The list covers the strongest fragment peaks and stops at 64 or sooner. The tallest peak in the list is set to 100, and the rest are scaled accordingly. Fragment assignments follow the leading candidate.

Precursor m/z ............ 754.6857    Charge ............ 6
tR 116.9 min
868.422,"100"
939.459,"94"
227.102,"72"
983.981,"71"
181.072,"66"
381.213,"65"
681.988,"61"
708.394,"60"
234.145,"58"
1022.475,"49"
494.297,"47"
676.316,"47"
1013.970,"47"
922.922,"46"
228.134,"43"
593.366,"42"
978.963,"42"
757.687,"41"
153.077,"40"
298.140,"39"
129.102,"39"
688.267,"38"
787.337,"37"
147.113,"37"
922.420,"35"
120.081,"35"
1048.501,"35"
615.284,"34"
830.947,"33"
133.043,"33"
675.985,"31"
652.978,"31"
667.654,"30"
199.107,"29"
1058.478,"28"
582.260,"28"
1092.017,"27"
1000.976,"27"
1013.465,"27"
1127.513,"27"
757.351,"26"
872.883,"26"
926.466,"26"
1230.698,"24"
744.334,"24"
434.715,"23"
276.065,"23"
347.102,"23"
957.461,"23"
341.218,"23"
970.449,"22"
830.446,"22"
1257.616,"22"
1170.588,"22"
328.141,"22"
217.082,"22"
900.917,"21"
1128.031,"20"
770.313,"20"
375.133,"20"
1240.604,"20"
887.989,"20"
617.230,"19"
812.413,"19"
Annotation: 147.113 (y1), 234.145 (y2), 381.213 (y3), 494.297 (y4), 593.366 (y5), 708.394 (y6), 868.422 (y7), 434.715 (y7(2+)), 939.459 (y8), 812.413 (y14(2+)), 926.466 (y16(2+)), 983.981 (y17(2+)), 1048.501 (y18(2+)), 1092.017 (y19(2+)), 181.072 (b1), 328.141 (b2), 617.230 (b5), 688.267 (b6), 787.337 (b7), 872.883 (b14(2+)), 582.260 (b14(3+)), 922.420 (b15(2+)), 615.284 (b15(3+)), 978.963 (b16(2+)), 652.978 (b16(3+)), 1022.475 (b17(2+)), 681.988 (b17(3+)), 757.351 (b19(3+)), 129.102 (y1-18), 970.449 (b16-17(2+)), 1013.465 (b17-18(2+)), 1013.970 (b17-17(2+)), 153.077 (a1), 199.107 (int PE-28), 217.082 (int SE), 227.102 (int PE), 228.134 (int LN), 276.065 (int C(+57.02)D), 298.140 (int PEA), 347.102 (int AC(+57.02)D), 375.133 (int C(+57.02)DV), 120.081 (imm(F)), 133.043 (imm(C(cam))), 757.687 (b19(3+)+i), 922.922 (b15(2+)+i)
Candidate: (+43.01)-HFSSDAVPHPRFYC(+57.02)VLSPEASEDDLNRLDSVAC(+57.02)DVLFSK
Probability: 0.65
Other candidates: none
Neutral mass: 4522.071 Da

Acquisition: Enzyme used for proteolysis: trypsin. The spectra come from Orbitrap Exploris 480, and fragmentation was by HCD.